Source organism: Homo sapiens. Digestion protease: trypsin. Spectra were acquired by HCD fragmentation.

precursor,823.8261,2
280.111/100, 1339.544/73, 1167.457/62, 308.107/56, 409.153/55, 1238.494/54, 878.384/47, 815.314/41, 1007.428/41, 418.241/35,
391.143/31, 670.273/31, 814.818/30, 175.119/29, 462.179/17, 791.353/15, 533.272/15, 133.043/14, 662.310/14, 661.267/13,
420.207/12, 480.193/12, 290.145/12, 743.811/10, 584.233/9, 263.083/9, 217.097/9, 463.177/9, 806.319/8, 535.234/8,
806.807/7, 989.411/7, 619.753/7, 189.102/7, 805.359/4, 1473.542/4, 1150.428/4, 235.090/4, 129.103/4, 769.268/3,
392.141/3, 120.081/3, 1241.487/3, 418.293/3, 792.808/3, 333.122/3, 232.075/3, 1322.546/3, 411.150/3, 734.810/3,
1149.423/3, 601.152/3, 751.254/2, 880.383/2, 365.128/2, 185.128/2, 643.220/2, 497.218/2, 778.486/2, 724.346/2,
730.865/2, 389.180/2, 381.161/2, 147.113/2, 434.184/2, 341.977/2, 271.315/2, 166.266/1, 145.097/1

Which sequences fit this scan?
C[+57.0215]FTAC[+57.0215]ESEEDKDR (near certain, 99%)

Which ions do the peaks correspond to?
- imm. F, 120.08
- a1, 133.04
- y1, 175.12
- internal AC[+57.0215], 232.08
- a2, 280.11
- y2, 290.15
- b2, 308.11
- internal TAC[+57.0215], 333.12
- a3, 381.16
- b3-H2O, 391.14
- b3, 409.15
- y3, 418.24
- b4-H2O, 462.18
- b4, 480.19
- y4, 533.27
- y9(2+), 584.23
- y10(2+), 619.75
- y11-H2O(2+), 661.27
- y5, 662.31
- y11(2+), 670.27
- y12-H2O(2+), 734.81
- y12(2+), 743.81
- b6-H2O, 751.25
- b6, 769.27
- y6, 791.35
- prec-H2O(2+), 814.82
- prec-NH3(2+), 815.31
- y7, 878.38
- y8-H2O, 989.41
- y8, 1007.43
- y9-NH3, 1150.43
- y9, 1167.46
- y10, 1238.49
- y11, 1339.54